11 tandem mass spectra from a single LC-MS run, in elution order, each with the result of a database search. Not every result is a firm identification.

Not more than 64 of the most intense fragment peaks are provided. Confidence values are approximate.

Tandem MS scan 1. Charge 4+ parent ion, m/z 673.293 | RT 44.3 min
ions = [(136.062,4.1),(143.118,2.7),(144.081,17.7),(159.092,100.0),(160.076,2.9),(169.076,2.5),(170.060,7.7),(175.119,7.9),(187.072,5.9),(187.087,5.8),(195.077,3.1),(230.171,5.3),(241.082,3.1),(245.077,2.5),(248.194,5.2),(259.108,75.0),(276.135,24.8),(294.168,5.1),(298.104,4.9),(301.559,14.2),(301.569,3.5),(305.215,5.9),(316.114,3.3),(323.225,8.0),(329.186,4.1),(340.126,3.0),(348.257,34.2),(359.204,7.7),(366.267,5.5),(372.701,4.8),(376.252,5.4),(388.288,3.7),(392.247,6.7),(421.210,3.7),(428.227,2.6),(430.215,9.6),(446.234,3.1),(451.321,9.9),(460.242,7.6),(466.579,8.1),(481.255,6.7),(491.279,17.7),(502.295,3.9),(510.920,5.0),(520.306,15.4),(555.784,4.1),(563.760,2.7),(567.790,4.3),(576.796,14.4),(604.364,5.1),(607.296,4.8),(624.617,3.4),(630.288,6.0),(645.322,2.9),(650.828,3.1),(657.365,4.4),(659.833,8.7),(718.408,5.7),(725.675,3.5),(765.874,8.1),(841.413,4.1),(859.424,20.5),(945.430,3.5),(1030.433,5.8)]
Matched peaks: 276.135 [y2], 392.247 [b1], 520.306 [b2], 657.365 [b3], 329.186 [b3 2+], 372.701 [b4 2+], 859.424 [b5], 430.215 [b5 2+], 576.796 [b7 2+], 428.227 [y4-H2O], 502.295 [b2-H2O], 841.413 [b5-H2O], 421.210 [b5-H2O 2+], 567.790 [b7-H2O 2+], 659.833 [b9-H3PO4 2+], 765.874 [b11-H3PO4 2+], 298.104 [int. EEG-H2O], 316.114 [int. EEG], 340.126 [int. HSN[Deamidated]], 159.092 [immonium W], 305.215 [cleaved tag]
Leading candidate: [TMTpro]-SQHSN[Deamidated]HRPS[Phospho]PDQDDEEGIWA (0.65)
Neutral mass: 2689.143 Da

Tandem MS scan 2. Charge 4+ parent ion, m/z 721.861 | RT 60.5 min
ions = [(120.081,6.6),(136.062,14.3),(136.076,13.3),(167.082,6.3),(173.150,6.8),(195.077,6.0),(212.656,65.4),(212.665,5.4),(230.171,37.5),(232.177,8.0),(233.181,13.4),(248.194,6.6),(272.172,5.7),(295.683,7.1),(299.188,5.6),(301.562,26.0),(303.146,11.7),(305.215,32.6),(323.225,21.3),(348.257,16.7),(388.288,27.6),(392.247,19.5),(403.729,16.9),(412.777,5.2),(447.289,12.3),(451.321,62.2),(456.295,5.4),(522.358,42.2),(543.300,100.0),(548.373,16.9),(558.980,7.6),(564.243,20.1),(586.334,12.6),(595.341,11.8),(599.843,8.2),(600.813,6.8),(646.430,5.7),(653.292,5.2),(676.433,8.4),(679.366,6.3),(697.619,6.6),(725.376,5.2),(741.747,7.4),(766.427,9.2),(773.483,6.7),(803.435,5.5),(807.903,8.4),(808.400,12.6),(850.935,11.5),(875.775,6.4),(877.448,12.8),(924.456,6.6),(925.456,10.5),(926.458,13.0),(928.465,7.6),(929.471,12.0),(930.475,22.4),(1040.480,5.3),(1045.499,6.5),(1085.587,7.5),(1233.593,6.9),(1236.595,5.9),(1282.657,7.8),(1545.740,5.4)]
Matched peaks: 451.321 [y1], 522.358 [y2], 766.427 [y4], 1085.587 [y6], 543.300 [y6 2+], 600.813 [y7 2+], 807.903 [y11 2+], 392.247 [b1], 412.777 [b2 2+], 447.289 [b3-H3PO4 2+], 586.334 [b5-H3PO4 2+], 679.366 [b7-H3PO4 2+], 850.935 [b10-H3PO4 2+], 564.243 [int. DYRE], 136.076 [immonium Y], 305.215 [cleaved tag], 808.400 [y11 2+ iso1]
Leading candidate: [TMTpro]-SK[TMTpro]S[Phospho]YDEGLDDYREDAK[TMTpro] as its M+1 isotope (0.95)
Neutral mass: 2883.415 Da (M+1 peak)

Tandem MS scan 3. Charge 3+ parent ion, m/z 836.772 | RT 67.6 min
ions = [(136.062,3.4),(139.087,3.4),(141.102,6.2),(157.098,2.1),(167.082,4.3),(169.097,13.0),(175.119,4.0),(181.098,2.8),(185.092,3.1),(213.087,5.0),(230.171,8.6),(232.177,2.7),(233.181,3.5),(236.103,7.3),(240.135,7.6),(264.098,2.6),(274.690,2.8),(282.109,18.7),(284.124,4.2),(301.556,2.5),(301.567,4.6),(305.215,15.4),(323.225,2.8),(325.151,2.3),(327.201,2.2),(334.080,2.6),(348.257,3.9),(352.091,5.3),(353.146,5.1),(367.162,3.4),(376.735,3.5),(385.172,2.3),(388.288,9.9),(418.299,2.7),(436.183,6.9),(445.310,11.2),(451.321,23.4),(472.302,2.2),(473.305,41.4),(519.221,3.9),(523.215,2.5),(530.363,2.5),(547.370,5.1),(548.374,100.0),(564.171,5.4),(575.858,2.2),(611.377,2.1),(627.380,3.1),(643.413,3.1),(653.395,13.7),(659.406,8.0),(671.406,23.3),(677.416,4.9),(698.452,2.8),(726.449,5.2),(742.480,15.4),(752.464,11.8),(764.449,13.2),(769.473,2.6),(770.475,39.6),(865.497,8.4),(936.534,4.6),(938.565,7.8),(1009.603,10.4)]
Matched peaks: 451.321 [y1], 548.374 [y2], 274.690 [y2 2+], 677.416 [y3], 764.449 [y4], 865.497 [y5], 936.534 [y6], 473.305 [b2], 671.406 [b4], 770.475 [b5], 938.565 [b7], 1009.603 [b8], 530.363 [y2-H2O], 659.406 [y3-H2O], 653.395 [b4-H2O], 752.464 [b5-H2O], 445.310 [a2], 643.413 [a4], 742.480 [a5], 141.102 [int. AP-CO], 157.098 [int. PS-CO], 167.082 [int. PS-H2O], 169.097 [int. AP], 185.092 [int. PS], 213.087 [int. PD], 240.135 [int. PAA], 284.124 [int. PDA], 334.080 [int. PSS[Phospho]-H2O], 352.091 [int. PSS[Phospho]], 385.172 [int. PDAT], 564.171 [int. PSS[Phospho]PD], 305.215 [cleaved tag]
Leading candidate: [TMTpro]-PAPTVPAAPSS[Phospho]PDATSEPK[TMTpro] (0.75); alternatively [TMTpro]-PAPTVPAAPS[Phospho]SPDATSEPK[TMTpro] (0.25)
Too few site-determining ions to place the modification firmly.
Neutral mass: 2507.294 Da

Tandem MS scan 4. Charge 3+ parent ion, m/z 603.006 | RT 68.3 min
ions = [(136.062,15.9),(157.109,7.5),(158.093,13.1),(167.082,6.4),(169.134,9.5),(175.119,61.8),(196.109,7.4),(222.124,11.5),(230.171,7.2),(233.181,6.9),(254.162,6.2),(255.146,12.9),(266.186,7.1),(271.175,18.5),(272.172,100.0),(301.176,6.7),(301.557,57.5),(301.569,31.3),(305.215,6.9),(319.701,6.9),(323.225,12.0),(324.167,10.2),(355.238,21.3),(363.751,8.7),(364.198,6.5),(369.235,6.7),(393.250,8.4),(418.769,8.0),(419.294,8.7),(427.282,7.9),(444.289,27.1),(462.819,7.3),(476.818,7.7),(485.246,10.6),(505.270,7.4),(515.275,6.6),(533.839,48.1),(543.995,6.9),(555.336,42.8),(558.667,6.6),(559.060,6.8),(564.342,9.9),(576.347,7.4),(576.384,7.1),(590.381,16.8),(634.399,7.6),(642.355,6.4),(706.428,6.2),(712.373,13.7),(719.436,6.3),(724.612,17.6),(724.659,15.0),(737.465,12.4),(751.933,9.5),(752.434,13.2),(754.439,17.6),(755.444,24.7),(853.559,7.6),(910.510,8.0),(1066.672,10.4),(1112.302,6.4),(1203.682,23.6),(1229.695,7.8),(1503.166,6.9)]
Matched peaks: 175.119 [y1], 272.172 [y2], 853.559 [b5], 427.282 [b5 2+], 476.818 [b6 2+], 1066.672 [b7], 533.839 [b7 2+], 590.381 [b8 2+], 157.109 [y1-H2O], 158.093 [y1-NH3], 254.162 [y2-H2O], 255.146 [y2-NH3], 642.355 [y6-H3PO4], 271.175 [b2-NH3 2+], 319.701 [b3-NH3 2+], 737.465 [b4-NH3], 369.235 [b4-NH3 2+], 418.769 [b5-NH3 2+], 393.250 [int. PPVV], 305.215 [cleaved tag]
Leading candidate: [TMTpro]-RPPVVVNLSTS[Phospho]PR as its M+1 isotope (0.75); alternatively [TMTpro]-RPPVVVNLS[Phospho]TSPR as its M+1 isotope (0.05)
Too few site-determining ions to place the modification firmly.
Neutral mass: 1805.996 Da (M+1 peak)

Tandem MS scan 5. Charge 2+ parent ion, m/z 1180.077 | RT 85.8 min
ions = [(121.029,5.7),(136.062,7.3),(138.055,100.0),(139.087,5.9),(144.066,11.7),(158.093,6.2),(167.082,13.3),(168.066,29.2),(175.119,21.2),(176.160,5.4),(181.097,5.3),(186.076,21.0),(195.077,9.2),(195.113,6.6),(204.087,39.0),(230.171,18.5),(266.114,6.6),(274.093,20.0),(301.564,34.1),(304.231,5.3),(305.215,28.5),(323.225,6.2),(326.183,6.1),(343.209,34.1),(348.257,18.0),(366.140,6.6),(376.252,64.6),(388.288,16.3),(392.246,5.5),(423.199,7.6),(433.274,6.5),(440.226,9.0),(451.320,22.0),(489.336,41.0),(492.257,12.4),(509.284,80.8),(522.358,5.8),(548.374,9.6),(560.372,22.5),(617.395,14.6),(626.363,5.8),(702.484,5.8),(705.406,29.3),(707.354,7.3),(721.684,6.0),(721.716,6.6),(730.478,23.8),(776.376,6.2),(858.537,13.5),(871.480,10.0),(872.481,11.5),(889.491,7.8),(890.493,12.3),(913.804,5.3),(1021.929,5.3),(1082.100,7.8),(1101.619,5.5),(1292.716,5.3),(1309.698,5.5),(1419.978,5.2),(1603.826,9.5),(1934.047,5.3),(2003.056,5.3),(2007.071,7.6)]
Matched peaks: 175.119 [y1], 343.209 [y3], 376.252 [b1], 489.336 [b2], 560.372 [b3], 617.395 [b4], 730.478 [b5], 858.537 [b6], 158.093 [y1-NH3], 326.183 [y3-NH3], 509.284 [y5-H3PO4], 705.406 [y7-H3PO4], 889.491 [y9-H3PO4], 1101.619 [b9-H2O], 348.257 [a1], 702.484 [a5], 305.215 [cleaved tag], 890.493 [y9-H3PO4 iso1]
Leading candidate: [TMTpro]-ALAGLQSSSAT[Phospho]PSPVPS[Phospho]PAR as its M+1 isotope (0.30); alternatively [TMTpro]-ALAGLQS[Phospho]SSATPSPVPS[Phospho]PAR as its M+1 isotope (0.25); alternatively [TMTpro]-ALAGLQSS[Phospho]SATPSPVPS[Phospho]PAR as its M+1 isotope (0.20); alternatively [TMTpro]-ALAGLQSSS[Phospho]ATPSPVPS[Phospho]PAR as its M+1 isotope (0.20)
Too few site-determining ions to place the modification firmly.
Neutral mass: 2358.139 Da (M+1 peak)

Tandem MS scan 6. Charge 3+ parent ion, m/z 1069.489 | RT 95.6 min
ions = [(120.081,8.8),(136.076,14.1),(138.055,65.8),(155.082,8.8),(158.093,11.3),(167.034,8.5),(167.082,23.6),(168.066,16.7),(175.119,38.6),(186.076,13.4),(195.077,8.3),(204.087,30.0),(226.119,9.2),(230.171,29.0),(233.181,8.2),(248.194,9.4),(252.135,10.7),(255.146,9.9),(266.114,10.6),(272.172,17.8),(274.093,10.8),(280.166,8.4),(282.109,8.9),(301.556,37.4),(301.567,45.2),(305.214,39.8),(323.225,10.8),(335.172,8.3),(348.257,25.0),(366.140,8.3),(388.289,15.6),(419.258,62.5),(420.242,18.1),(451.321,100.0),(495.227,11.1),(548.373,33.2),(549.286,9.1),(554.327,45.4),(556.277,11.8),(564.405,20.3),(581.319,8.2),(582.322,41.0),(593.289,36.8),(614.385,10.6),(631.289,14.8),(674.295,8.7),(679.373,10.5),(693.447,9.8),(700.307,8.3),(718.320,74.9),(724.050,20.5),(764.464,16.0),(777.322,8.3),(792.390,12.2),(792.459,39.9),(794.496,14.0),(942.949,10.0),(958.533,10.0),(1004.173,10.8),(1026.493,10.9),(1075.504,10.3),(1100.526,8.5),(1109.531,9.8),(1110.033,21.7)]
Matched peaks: 175.119 [y1], 272.172 [y2], 631.289 [y5], 718.320 [y6], 495.227 [y8 2+], 593.289 [y10 2+], 419.258 [b1], 582.322 [b2], 679.373 [b3], 792.459 [b4], 158.093 [y1-NH3], 255.146 [y2-NH3], 700.307 [y6-H2O], 1026.493 [y20-H3PO4 2+], 958.533 [b6-H3PO4], 554.327 [a2], 764.464 [a4], 136.076 [immonium Y], 305.214 [cleaved tag]
Leading candidate: [+304.2071]-NYPLPS[+79.9663]PAATEGGSLT[+79.9663]PVRDSPC[+58.0055]TPR as its M+1 isotope (0.50); alternatively [+304.2071]-NYPLPS[+79.9663]PAATEGGS[+79.9663]LTPVRDSPC[+58.0055]TPR as its M+1 isotope (0.20); alternatively [+304.2071]-NYPLPS[+79.9663]PAAT[+79.9663]EGGSLTPVRDSPC[+58.0055]TPR as its M+1 isotope (0.15)
Too few site-determining ions to place the modification firmly.
Neutral mass: 3205.445 Da (M+1 peak)

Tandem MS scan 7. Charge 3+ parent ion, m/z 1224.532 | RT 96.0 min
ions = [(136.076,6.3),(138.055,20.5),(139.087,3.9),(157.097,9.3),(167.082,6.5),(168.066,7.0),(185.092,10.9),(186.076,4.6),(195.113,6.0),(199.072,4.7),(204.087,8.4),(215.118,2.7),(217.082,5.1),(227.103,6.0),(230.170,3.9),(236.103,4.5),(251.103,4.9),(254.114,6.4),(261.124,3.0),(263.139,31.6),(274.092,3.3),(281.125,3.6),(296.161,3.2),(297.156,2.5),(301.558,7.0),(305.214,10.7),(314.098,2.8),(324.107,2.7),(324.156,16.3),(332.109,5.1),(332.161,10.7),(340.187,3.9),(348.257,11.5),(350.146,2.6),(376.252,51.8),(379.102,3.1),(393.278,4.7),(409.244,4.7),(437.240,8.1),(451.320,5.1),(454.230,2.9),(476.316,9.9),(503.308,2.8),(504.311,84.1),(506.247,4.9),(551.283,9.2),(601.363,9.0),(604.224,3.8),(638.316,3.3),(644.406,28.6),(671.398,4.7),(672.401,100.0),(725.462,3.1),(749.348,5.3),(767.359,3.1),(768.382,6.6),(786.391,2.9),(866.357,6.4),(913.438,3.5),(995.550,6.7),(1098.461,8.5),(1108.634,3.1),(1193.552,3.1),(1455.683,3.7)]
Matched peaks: 263.139 [y2], 376.252 [b1], 504.311 [b2], 601.363 [b3], 672.401 [b4], 995.550 [b7], 1108.634 [b8], 332.161 [y3-H3PO4], 866.357 [y7-H3PO4], 348.257 [a1], 476.316 [a2], 644.406 [a4], 157.097 [int. SP-CO], 167.082 [int. SP-H2O], 185.092 [int. SP], 195.113 [int. PP], 199.072 [int. SE-H2O], 217.082 [int. SE], 227.103 [int. PE], 251.103 [int. YS], 297.156 [int. QPA], 314.098 [int. SED-H2O], 324.107 [int. RS[Phospho]], 324.156 [int. PPE], 332.109 [int. SED], 340.187 [int. PEL], 379.102 [int. S[Phospho]PN], 437.240 [int. PPEL], 454.230 [int. PELN], 551.283 [int. PPELN], 638.316 [int. PPELNS], 136.076 [immonium Y], 305.214 [cleaved tag]
Leading candidate: [TMTpro]-AQPAPPELNSESEDYSPSSSETVRS[Phospho]PNS[Phospho]PF as its M+1 isotope (0.20); alternatively [TMTpro]-AQPAPPELNSESEDYS[Phospho]PSSSETVRSPNS[Phospho]PF as its M+1 isotope (0.15); alternatively [TMTpro]-AQPAPPELNS[Phospho]ESEDYSPSSSETVRSPNS[Phospho]PF as its M+1 isotope (0.05); alternatively [TMTpro]-AQPAPPELNSESEDYSPSSS[Phospho]ETVRSPNS[Phospho]PF as its M+1 isotope (0.05)
Too few site-determining ions to place the modification firmly.
Neutral mass: 3670.574 Da (M+1 peak)

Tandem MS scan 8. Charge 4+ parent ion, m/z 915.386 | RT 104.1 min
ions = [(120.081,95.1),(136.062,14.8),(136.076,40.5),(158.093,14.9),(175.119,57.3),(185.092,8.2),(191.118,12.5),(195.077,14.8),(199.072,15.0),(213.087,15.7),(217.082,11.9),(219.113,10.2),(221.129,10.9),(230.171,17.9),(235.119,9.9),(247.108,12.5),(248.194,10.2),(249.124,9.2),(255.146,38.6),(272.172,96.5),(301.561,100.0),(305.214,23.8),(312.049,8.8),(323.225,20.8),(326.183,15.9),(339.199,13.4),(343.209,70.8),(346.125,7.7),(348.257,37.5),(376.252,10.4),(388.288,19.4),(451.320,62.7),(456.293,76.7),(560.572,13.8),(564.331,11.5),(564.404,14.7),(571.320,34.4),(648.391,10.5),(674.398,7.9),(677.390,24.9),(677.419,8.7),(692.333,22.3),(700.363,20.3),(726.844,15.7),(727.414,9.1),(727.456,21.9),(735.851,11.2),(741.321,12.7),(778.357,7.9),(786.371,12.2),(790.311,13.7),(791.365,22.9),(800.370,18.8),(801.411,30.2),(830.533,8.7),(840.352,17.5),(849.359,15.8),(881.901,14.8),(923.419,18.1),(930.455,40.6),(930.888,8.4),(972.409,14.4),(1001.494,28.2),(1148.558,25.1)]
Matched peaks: 175.119 [y1], 272.172 [y2], 343.209 [y3], 456.293 [y4], 571.320 [y5], 700.363 [y6], 801.411 [y7], 930.455 [y8], 1001.494 [y9], 1148.558 [y10], 677.390 [b3], 339.199 [b3 2+], 790.311 [b10 2+], 158.093 [y1-NH3], 255.146 [y2-NH3], 326.183 [y3-NH3], 791.365 [y14-NH3 2+], 923.419 [y16-NH3 2+], 741.321 [b10-H3PO4 2+], 849.359 [b12-H3PO4 2+], 930.888 [b13-H3PO4 2+], 191.118 [int. FA-CO], 199.072 [int. TD-H2O], 217.082 [int. TD], 219.113 [int. FA], 221.129 [int. TF-CO], 249.124 [int. TF], 346.125 [int. ESE], 120.081 [immonium F], 136.076 [immonium Y], 305.214 [cleaved tag]
Leading candidate: [TMTpro]-RTDS[Phospho]THS[Phospho]SNESEYTFSSEFAETEDIAPR as its M+1 isotope (0.20); alternatively [TMTpro]-RTDST[Phospho]HS[Phospho]SNESEYTFSSEFAETEDIAPR as its M+1 isotope (0.15); alternatively [TMTpro]-RTDS[Phospho]T[Phospho]HSSNESEYTFSSEFAETEDIAPR as its M+1 isotope (0.15); alternatively [TMTpro]-RTDS[Phospho]THSS[Phospho]NESEYTFSSEFAETEDIAPR as its M+1 isotope (0.15)
Too few site-determining ions to place the modification firmly.
Neutral mass: 3657.515 Da (M+1 peak)

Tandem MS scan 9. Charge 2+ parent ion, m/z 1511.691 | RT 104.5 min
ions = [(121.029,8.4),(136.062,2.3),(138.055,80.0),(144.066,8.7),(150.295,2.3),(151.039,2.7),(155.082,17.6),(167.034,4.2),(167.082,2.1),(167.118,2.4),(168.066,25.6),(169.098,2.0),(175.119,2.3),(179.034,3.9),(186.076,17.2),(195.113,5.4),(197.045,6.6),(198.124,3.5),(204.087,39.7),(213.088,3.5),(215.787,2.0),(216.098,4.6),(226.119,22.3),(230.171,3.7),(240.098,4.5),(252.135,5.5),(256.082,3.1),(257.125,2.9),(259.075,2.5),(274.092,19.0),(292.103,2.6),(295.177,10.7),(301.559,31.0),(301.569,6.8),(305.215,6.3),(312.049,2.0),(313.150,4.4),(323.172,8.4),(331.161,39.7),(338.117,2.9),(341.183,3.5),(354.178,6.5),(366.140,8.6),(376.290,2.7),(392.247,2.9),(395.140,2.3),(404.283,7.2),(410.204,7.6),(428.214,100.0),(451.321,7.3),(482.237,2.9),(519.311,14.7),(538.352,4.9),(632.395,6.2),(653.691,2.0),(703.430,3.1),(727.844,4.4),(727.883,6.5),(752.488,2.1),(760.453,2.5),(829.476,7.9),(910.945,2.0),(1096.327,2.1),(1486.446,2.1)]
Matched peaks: 331.161 [y4], 428.214 [y5], 404.283 [b1], 519.311 [b2], 632.395 [b3], 703.430 [b4], 760.453 [b5], 216.098 [y3-H2O], 313.150 [y4-H2O], 410.204 [y5-H2O], 829.476 [b6-H2O], 376.290 [a1], 226.119 [int. PGA], 252.135 [int. PPG], 323.172 [int. PPGA], 354.178 [int. PQQ], 482.237 [int. PQQQ], 305.215 [cleaved tag]
Leading candidate: [+304.2071]-VDLAGSPEQEAS[+79.9663]GLPDPQQQC[+58.0055]PPGAS as its M+2 isotope (0.55); alternatively [+304.2071]-VDLAGS[+79.9663]PEQEASGLPDPQQQC[+58.0055]PPGAS as its M+2 isotope (0.15)
Too few site-determining ions to place the modification firmly.
Neutral mass: 3021.367 Da (M+2 peak)

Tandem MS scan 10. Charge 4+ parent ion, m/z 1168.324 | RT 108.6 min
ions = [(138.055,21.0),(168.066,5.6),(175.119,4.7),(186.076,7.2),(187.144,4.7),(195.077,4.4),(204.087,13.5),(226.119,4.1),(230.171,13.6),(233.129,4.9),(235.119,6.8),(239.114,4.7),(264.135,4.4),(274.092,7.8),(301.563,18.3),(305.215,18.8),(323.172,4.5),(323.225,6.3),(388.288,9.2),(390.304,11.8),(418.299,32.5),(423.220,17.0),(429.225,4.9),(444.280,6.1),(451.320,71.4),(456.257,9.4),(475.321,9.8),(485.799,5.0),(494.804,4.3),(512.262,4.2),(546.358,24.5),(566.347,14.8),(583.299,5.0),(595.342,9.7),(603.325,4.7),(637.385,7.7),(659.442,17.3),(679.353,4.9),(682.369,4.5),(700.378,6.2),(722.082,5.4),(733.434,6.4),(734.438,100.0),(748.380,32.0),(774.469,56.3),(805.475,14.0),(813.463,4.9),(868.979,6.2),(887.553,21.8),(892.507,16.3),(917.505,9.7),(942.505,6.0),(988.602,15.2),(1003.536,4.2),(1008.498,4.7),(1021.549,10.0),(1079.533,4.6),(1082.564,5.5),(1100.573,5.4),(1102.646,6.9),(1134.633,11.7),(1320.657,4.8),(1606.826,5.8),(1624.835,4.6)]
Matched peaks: 451.320 [y1], 566.347 [y2], 637.385 [y3], 734.438 [y4], 805.475 [y5], 892.507 [y6], 1021.549 [y7], 1134.633 [y8], 868.979 [y14 2+], 917.505 [y15 2+], 418.299 [b1], 475.321 [b2], 546.358 [b3], 659.442 [b4], 774.469 [b5], 887.553 [b6], 988.602 [b7], 1102.646 [b8], 1624.835 [b14], 1003.536 [y7-H2O], 1606.826 [b14-H2O], 390.304 [a1], 235.119 [int. PH], 239.114 [int. TH], 429.225 [int. PPPH], 603.325 [int. PPHTAV], 305.215 [cleaved tag]
Leading candidate: [TMTpro]-IGALDLTNSSSSSSPTTTTHS[Phospho]PAAS[Phospho]PPPHTAVLESAPADK[TMTpro] as its M+1 isotope (0.25); alternatively [TMTpro]-IGALDLTNSSSSSS[Phospho]PTTTTHS[Phospho]PAASPPPHTAVLESAPADK[TMTpro] as its M+1 isotope (0.05); alternatively [TMTpro]-IGALDLTNSSSSSS[Phospho]PTTTTHSPAAS[Phospho]PPPHTAVLESAPADK[TMTpro] as its M+1 isotope (0.05)
Too few site-determining ions to place the modification firmly.
Neutral mass: 4669.267 Da (M+1 peak)

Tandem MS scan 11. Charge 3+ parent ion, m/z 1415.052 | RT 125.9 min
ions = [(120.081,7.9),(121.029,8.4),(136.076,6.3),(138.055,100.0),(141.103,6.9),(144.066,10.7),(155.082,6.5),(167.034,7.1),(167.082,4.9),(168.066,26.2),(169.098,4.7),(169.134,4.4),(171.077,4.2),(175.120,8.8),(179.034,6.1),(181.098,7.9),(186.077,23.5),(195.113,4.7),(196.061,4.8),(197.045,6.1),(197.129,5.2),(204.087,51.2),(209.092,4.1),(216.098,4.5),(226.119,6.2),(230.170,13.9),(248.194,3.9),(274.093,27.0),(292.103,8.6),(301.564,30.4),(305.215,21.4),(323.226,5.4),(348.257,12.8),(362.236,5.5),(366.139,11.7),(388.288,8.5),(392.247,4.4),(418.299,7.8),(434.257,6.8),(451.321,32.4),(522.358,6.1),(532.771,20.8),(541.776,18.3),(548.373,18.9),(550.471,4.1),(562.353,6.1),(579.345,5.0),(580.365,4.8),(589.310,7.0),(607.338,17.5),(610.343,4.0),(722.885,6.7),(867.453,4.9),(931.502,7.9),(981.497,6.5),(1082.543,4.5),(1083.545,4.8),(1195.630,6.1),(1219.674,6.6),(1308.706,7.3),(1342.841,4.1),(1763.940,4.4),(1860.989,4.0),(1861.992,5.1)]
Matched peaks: 451.321 [y1], 548.373 [y2], 362.236 [b1], 607.338 [b4], 867.453 [b6], 981.497 [b7], 1082.543 [b8], 1195.630 [b9], 1308.706 [b10], 1219.674 [y8-H3PO4], 610.343 [y8-H3PO4 2+], 1763.940 [y13-H3PO4], 1860.989 [y14-H3PO4], 579.345 [a4], 120.081 [immonium F], 136.076 [immonium Y], 305.215 [cleaved tag], 1083.545 [b8 iso1], 1861.992 [y14-H3PO4 iso1]
Leading candidate: [TMTpro]-GGTSPYNTLIAESVGFNPSSPPVFNSPGS[Phospho]YREPK[TMTpro] as its M+1 isotope (0.85); alternatively [TMTpro]-GGTSPYNTLIAESVGFNPSSPPVFNS[Phospho]PGSYREPK[TMTpro] as its M+1 isotope (0.05)
Too few site-determining ions to place the modification firmly.
Neutral mass: 4242.134 Da (M+1 peak)

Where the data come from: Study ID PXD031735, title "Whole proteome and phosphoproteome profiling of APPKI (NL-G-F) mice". Material from Mus musculus was analysed. Sample conditions: material: brain. The digest was prepared with trypsin. Recorded with HCD fragmentation (instrument: Q Exactive HF).